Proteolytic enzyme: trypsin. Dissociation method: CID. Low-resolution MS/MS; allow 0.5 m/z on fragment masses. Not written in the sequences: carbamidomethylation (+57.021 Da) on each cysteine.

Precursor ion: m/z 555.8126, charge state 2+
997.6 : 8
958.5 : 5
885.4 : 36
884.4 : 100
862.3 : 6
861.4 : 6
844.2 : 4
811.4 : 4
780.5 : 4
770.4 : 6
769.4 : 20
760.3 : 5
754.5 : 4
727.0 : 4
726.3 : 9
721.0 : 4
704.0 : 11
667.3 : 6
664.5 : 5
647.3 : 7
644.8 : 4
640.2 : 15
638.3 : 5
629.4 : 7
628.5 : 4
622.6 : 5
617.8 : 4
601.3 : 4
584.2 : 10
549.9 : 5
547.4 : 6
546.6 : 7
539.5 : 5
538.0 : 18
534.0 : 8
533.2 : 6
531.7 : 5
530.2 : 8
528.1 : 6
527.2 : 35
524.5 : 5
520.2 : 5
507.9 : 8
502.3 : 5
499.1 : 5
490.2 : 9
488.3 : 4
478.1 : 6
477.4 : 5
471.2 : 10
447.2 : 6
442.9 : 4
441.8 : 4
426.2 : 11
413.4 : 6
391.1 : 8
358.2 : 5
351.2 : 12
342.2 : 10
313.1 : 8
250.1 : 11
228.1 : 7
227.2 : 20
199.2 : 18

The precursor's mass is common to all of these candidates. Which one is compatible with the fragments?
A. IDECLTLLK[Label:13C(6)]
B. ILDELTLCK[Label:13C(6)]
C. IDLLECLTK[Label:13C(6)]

Final answer: B, ILDELTLCK[Label:13C(6)].

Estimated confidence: 0.99
Labelled peaks:
m/z 199.2: a(2)
m/z 227.2: b(2)
m/z 313.1: y(2)
m/z 342.2: b(3)
m/z 426.2: y(3)
m/z 471.2: b(4)
m/z 490.2: y(8)-18^2
m/z 527.2: y(4)
m/z 528.1: y(4)+i
m/z 584.2: b(5)
m/z 640.2: y(5)
m/z 667.3: b(6)-18
m/z 769.4: y(6)
m/z 884.4: y(7)
m/z 885.4: y(7)+i
m/z 958.5: b(8)
m/z 997.6: y(8)